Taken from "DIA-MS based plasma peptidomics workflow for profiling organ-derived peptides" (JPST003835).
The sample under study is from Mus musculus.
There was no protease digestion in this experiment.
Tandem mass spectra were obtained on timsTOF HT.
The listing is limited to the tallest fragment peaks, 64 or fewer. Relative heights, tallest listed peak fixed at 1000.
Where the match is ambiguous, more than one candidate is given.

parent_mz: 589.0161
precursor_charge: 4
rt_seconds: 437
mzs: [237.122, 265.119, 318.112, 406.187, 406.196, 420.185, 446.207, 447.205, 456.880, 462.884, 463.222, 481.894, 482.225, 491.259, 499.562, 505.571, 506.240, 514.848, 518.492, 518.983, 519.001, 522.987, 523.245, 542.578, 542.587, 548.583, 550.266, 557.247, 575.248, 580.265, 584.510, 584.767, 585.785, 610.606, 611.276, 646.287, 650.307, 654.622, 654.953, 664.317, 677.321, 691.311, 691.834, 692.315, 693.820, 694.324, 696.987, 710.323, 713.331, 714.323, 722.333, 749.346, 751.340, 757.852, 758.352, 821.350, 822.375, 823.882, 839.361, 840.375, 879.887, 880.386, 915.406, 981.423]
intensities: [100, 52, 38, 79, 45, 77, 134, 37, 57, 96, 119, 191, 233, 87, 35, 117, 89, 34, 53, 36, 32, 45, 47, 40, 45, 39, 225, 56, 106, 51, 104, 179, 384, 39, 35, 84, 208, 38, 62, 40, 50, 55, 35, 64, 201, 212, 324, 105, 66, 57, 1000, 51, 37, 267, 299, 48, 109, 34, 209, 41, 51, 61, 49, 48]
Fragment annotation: y4 = 491.26 | y6 +GE = 677.32 | y9^2 +HRE = 550.27 | y10^2 +A = 585.79 | y11^2 +E = 650.31 | y12^2 +S = 693.82 | y12^3 = 462.88 | y13^2 +G = 722.33 | y13^3 = 481.89 | y14^2 +A = 757.85 | y14^3 = 505.57 | y15^2 +E = 822.38 | y15^3 = 548.58 | y16^2 +D = 879.89 | y17^2 +A = 915.41 | y17^3 = 610.61 | y19^3 +KM = 696.99 | y19^4 = 522.99 | y20^3 +Y = 751.34 | b2 +TY = 265.12 | b6 = 710.32 | b7 +E = 839.36 | b7^2 = 420.19 | y13-18^2 = 713.33 | b4-18 = 506.24 | b7-18 = 821.35 | a2 = 237.12 | parent-18^4 = 584.51 | parent-17^4 = 584.77 | MAD internal = 318.11 | KMAD internal = 446.21 | y12^3 isotope = 463.22 | y13^3 isotope = 482.23 | y12^2 isotope = 694.32 | y14^2 isotope = 758.35 | y16^2 isotope = 880.39
Candidate: TYKMADEAGSEAHREGETRNT
Assignment confidence: 99%
Could also be: none found
Mods: none | Elemental formula: C94H149N31O38S | Monoisotopic mass: 2352.0401 Da | Precursor error: -2.0 ppm | Share of listed intensity explained: 80% | Bonds covered: 13 of 20 | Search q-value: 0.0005 | Protein: Fibrinogen alpha chain (Fga, E9PV24)